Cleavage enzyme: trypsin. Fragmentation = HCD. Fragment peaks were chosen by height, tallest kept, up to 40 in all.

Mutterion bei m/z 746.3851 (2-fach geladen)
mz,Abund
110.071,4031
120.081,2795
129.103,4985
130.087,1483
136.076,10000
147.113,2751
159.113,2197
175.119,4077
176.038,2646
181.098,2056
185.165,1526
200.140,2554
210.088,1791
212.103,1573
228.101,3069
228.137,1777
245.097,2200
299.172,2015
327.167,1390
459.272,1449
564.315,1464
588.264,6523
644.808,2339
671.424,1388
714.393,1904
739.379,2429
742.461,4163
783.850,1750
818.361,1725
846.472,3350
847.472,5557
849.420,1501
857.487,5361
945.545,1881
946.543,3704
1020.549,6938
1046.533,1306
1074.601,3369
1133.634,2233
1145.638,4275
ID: M[Oxidation]PNIYN[Deamidated]ALVVQGR (confidence 90%); else MP[Oxidation]NIYN[Deamidated]ALVVQGR (confidence 5%)
Share of listed intensity explained: 35%
Assigned peaks (best match):
ion	m/z
imm. Y	136.08
y1	175.12
b2-CH4SO	181.10
b2	245.10
y4	459.27
y6	671.42
prec-CH4SO++	714.39
y7	742.46
y8	857.49
y9	1020.55
y10	1133.63